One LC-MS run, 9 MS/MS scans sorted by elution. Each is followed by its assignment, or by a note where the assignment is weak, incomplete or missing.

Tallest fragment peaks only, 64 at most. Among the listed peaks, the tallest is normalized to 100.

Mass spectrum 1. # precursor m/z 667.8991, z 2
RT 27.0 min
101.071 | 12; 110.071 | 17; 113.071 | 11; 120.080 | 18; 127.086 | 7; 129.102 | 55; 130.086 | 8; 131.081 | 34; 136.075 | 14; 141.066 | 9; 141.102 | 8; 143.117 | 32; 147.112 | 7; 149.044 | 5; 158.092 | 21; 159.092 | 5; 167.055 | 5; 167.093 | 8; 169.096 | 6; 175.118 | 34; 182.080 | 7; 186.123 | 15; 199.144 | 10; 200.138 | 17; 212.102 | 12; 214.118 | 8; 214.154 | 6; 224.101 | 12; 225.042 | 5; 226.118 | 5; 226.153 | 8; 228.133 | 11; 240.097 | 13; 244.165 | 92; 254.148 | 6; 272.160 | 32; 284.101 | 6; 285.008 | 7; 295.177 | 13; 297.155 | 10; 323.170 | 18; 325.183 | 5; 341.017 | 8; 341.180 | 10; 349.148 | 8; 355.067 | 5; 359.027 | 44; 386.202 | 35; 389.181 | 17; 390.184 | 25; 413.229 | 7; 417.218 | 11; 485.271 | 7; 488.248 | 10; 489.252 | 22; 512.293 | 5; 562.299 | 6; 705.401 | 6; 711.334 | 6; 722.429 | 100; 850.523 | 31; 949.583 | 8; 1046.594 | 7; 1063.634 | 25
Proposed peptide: [+57.0215]-TLNVKPLVTHR
Estimated confidence: more likely than not
Interpreted peaks:
- immonium H, 110.071
- a1, 131.081
- y1-NH3, 158.092
- y1, 175.118
- internal-NV-CO, 186.123
- internal-LN-CO, 200.138
- internal-NV, 214.118
- internal-KP, 226.153
- internal-LN, 228.133
- a2, 244.165
- b2-H2O, 254.148
- b2, 272.160
- b3, 386.202
- b4, 485.271
- y4, 512.293
- y6-NH3, 705.401
- y6, 722.429
- y7, 850.523
- y8, 949.583
- y9, 1063.634

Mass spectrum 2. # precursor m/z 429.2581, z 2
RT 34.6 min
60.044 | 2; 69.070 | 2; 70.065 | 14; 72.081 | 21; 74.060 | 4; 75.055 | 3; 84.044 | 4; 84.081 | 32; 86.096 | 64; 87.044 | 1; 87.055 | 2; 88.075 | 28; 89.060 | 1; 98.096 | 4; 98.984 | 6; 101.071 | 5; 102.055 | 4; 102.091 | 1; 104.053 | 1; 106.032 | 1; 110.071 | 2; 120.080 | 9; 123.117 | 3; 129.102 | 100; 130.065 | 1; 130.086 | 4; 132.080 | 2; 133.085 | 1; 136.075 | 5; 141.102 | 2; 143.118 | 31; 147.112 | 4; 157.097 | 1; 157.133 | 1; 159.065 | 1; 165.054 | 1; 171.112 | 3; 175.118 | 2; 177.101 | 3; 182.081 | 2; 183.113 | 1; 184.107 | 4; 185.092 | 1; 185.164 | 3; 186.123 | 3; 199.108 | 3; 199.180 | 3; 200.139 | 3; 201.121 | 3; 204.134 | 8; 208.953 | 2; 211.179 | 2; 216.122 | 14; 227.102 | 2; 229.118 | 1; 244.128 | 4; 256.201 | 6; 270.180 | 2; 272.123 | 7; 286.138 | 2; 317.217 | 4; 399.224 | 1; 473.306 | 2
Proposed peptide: [+57.0215]-VDLGVLGK
Estimated confidence: more likely than not
Interpreted peaks:
- immonium V, 72.081
- immonium K-NH3, 84.081
- immonium L/I, 86.096
- a1, 129.102
- y1-NH3, 130.086
- internal-LG-CO, 143.118
- y1, 147.112
- b1, 157.097
- internal-LG, 171.112
- y2-H2O, 186.123
- internal-DL-CO, 201.121
- y2, 204.134
- internal-DL, 229.118
- a2, 244.128
- internal-LGV, 270.180
- b2, 272.123
- internal-DLG, 286.138
- y3, 317.217
- y5, 473.306

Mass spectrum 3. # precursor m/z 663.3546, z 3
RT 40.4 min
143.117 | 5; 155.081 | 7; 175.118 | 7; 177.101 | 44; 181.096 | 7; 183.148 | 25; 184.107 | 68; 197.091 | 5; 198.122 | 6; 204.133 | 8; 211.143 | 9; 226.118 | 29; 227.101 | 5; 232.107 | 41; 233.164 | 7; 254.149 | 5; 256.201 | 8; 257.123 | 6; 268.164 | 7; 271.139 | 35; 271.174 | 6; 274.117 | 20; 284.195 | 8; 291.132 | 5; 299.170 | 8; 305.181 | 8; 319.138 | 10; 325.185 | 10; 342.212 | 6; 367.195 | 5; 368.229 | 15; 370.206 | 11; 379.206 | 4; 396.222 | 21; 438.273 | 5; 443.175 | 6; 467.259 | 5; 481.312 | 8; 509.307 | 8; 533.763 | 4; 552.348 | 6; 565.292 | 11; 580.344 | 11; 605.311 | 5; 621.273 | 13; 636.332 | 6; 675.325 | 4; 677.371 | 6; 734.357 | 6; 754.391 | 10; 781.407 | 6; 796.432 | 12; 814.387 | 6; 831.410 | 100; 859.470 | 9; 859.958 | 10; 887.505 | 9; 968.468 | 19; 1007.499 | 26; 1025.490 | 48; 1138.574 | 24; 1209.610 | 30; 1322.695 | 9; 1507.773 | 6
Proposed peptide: no peptide assigned

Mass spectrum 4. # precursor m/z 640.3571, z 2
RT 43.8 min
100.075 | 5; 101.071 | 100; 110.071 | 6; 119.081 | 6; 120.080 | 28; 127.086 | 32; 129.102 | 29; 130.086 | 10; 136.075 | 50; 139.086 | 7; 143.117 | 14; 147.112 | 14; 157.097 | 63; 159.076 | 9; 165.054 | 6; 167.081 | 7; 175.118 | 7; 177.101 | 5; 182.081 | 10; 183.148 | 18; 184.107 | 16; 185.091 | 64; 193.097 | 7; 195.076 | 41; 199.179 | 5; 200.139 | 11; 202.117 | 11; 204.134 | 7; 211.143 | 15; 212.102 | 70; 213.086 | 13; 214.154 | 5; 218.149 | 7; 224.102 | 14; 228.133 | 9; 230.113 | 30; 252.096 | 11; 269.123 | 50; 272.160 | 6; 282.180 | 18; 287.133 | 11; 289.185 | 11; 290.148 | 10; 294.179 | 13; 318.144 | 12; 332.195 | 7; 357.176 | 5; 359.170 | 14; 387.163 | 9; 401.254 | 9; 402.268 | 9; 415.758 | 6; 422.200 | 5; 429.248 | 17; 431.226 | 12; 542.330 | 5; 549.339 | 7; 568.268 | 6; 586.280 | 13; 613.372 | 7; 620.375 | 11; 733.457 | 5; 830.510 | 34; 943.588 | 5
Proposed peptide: [+57.0215]-ATGYPLAFIAAK
Estimated confidence: more likely than not
Interpreted peaks:
- a1, 101.071
- immonium F, 120.080
- y1-H2O, 129.102
- y1-NH3, 130.086
- immonium Y, 136.075
- y1, 147.112
- internal-TG, 159.076
- internal-PL-CO, 183.148
- y2-H2O, 200.139
- a2, 202.117
- internal-PL, 211.143
- b2-H2O, 212.102
- y2, 218.149
- b2, 230.113
- b3-H2O, 269.123
- y3-NH3, 272.160
- internal-PLA, 282.180
- b3, 287.133
- y3, 289.185
- internal-GYP, 318.144
- internal-LAF, 332.195
- y4, 402.268
- y8++, 415.758
- internal-PLAF, 429.248
- internal-GYPL, 431.226
- internal-PLAFI, 542.330
- y5, 549.339
- internal-PLAFIA, 613.372
- y6, 620.375
- y7, 733.457
- y8, 830.510

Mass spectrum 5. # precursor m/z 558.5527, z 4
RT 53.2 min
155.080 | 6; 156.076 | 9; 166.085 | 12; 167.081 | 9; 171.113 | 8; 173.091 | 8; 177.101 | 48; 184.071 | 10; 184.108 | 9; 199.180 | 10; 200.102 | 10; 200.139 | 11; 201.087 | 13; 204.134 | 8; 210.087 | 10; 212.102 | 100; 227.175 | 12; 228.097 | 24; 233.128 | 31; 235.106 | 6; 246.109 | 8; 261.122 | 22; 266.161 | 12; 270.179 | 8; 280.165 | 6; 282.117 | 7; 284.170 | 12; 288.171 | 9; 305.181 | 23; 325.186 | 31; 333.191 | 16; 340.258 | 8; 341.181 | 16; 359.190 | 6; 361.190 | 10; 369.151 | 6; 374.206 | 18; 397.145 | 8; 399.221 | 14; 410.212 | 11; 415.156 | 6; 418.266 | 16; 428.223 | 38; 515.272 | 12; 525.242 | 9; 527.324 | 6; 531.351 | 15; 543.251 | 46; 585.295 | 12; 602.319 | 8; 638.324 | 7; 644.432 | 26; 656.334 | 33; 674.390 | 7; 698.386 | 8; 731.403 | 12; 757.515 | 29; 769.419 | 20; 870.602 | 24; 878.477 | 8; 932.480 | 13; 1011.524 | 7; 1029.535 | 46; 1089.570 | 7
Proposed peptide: [+57.0215]-FKLGLDFPNLPYLIDGSHK
Estimated confidence: more likely than not
Interpreted peaks:
- a1, 177.101
- y2-H2O, 266.161
- internal-GSH, 282.117
- y2, 284.170
- internal-PNL, 325.186
- b2, 333.191
- internal-LPY, 374.206
- internal-DGSH, 397.145
- internal-LGLD, 399.221
- y4-H2O, 410.212
- y4, 428.223
- y9++, 515.272
- y5-H2O, 525.242
- y5, 543.251
- internal-PYLID, 602.319
- y6-H2O, 638.324
- y6, 656.334
- internal-PNLPYL, 698.386
- b6, 731.403
- y7, 769.419
- b7, 878.477
- y8, 932.480
- y9-H2O, 1011.524
- y9, 1029.535
- b9, 1089.570

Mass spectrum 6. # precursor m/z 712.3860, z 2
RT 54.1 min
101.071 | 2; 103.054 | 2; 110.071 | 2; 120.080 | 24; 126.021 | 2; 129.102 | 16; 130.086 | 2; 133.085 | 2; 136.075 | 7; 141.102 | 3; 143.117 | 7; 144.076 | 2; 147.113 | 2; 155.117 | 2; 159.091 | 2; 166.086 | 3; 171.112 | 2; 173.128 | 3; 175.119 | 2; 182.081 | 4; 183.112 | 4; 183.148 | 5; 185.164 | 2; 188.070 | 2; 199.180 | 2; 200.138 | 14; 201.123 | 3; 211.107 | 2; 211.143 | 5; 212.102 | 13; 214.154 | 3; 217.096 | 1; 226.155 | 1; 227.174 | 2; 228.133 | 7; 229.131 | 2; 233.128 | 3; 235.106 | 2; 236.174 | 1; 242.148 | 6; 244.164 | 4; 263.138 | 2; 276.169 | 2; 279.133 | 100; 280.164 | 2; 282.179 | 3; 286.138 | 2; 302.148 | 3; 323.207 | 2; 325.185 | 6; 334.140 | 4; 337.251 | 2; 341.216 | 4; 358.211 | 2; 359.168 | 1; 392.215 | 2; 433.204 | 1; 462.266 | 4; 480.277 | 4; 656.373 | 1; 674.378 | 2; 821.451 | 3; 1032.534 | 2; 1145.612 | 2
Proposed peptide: FKLGLDFPNLPY
Estimated confidence: almost certain
Explained intensity: 63%; Bonds covered: 6 of 11
Interpreted peaks:
- immonium F, 120.080
- immonium Y, 136.075
- internal-LG-CO, 143.117
- internal-LG, 171.112
- y1, 182.081
- internal-LP-CO, 183.148
- internal-NL-CO, 200.138
- internal-LP, 211.143
- internal-PN, 212.102
- internal-NL, 228.133
- b2, 276.169
- y2, 279.133
- internal-GLD, 286.138
- internal-PNL, 325.185
- internal-FPN, 359.168
- y3, 392.215
- internal-GLDF, 433.204
- b6-H2O, 656.373
- b6, 674.378
- b7, 821.451

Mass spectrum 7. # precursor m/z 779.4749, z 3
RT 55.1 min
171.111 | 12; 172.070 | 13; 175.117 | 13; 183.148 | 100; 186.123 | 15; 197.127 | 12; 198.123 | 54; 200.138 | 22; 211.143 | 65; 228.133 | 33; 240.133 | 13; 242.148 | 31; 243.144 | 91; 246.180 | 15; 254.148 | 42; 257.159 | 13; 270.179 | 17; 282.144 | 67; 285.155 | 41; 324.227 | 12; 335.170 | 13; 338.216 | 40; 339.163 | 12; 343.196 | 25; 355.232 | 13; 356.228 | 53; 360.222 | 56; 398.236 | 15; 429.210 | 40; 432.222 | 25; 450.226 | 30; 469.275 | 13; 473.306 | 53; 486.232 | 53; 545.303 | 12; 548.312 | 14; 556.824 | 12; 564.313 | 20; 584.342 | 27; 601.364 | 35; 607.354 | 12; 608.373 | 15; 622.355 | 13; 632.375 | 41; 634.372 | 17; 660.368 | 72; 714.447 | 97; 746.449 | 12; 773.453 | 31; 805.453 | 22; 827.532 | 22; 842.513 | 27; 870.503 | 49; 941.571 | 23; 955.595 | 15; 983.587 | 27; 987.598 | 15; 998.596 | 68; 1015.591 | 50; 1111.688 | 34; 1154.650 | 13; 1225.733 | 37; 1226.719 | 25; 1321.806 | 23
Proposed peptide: [+57.0215]-GKLPPGPTPLPIIGNILQINVK
Estimated confidence: about even
Interpreted peaks:
- internal-IG, 171.111
- internal-GN, 172.070
- internal-LP-CO, 183.148
- internal-NI-CO, 200.138
- internal-LP, 211.143
- internal-NI, 228.133
- internal-LQ, 242.148
- b2, 243.144
- y2, 246.180
- internal-IGN, 285.155
- internal-LPI, 324.227
- b3-H2O, 338.216
- y3-NH3, 343.196
- internal-ILQ, 355.232
- b3, 356.228
- y3, 360.222
- internal-IIGN, 398.236
- internal-NILQ, 469.275
- y4, 473.306
- b11-NH3++, 548.312
- b11++, 556.824
- y5-NH3, 584.342
- y5, 601.364
- b6, 607.354
- internal-PIIGNI, 608.373
- y6, 714.447
- b8, 805.453
- y7, 827.532
- y8, 941.571
- a10, 987.598
- y9, 998.596
- b10, 1015.591
- y10, 1111.688
- b12, 1225.733
- y12, 1321.806

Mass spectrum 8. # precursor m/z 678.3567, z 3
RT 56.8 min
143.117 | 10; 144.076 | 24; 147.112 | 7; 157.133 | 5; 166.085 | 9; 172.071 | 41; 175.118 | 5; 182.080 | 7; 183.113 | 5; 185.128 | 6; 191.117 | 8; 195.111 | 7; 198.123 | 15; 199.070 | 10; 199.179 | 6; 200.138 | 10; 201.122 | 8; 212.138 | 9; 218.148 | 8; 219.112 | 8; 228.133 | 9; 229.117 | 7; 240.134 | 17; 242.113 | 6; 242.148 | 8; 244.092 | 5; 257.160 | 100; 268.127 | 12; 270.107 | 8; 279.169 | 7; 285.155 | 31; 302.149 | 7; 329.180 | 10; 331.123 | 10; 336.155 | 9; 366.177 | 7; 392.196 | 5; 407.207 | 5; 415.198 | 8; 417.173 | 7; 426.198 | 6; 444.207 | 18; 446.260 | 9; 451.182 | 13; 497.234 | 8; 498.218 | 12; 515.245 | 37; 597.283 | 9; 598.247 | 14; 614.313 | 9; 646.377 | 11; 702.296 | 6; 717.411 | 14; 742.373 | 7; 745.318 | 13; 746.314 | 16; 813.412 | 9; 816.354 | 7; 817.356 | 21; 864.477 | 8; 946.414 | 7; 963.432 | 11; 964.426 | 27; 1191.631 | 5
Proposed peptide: [+57.0215]-SGELAVQALDQFATVVEAK
Estimated confidence: about even
Also possible: SGE[+57.0215]LAVQALDQFATVVEAK (less likely)
Interpreted peaks (top candidate):
- y1, 147.112
- y2-H2O, 200.138
- y2-NH3, 201.122
- y2, 218.148
- y3-H2O, 329.180
- b3, 331.123
- b4-H2O, 426.198
- b4, 444.207
- y4, 446.260
- b5-H2O, 497.234
- b5, 515.245
- b6, 614.313
- y6, 646.377
- y7, 717.411
- b7, 742.373
- b8, 813.412
- y8, 864.477

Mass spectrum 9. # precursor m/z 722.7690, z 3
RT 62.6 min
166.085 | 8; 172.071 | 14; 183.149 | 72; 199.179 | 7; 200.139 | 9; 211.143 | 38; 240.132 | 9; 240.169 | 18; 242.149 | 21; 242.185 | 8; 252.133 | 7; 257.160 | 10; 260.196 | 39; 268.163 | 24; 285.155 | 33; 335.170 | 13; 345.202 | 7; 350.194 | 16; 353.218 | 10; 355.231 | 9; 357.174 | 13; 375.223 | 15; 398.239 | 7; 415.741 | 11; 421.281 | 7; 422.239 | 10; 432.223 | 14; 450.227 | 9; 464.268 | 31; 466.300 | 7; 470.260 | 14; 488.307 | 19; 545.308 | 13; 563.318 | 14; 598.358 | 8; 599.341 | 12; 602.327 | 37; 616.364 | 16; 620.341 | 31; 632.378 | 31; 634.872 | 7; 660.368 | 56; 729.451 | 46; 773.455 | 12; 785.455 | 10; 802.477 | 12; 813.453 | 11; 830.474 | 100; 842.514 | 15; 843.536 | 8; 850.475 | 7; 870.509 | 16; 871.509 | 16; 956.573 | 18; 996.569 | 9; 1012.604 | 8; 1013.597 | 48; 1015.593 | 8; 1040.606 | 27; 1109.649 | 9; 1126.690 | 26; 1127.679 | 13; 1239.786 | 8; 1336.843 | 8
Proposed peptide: [+57.0215]-LPPGPTPLPIIGNILQLDLK
Estimated confidence: about even
Interpreted peaks:
- internal-GN, 172.071
- internal-PL-CO, 183.149
- internal-PL, 211.143
- a2, 240.169
- internal-LQ, 242.149
- y2-H2O, 242.185
- internal-PPG, 252.133
- y2, 260.196
- b2, 268.163
- internal-IGN, 285.155
- internal-ILQ, 355.231
- internal-QLD, 357.174
- y3, 375.223
- internal-IIGN, 398.239
- internal-PLPI, 421.281
- b4, 422.239
- internal-LQLD, 470.260
- y4, 488.307
- internal-PGPTPL, 563.318
- y5-H2O, 598.358
- y5-NH3, 599.341
- b6-H2O, 602.327
- y5, 616.364
- b6, 620.341
- y6, 729.451
- a8, 802.477
- b8, 830.474
- y8, 956.573
- y9-NH3, 996.569
- y9, 1013.597
- b10, 1040.606
- y10-NH3, 1109.649
- y10, 1126.690
- y11, 1239.786

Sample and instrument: The sample: genotype: wild type. Digestion of the proteins employed trypsin. The fragmentation method was HCD.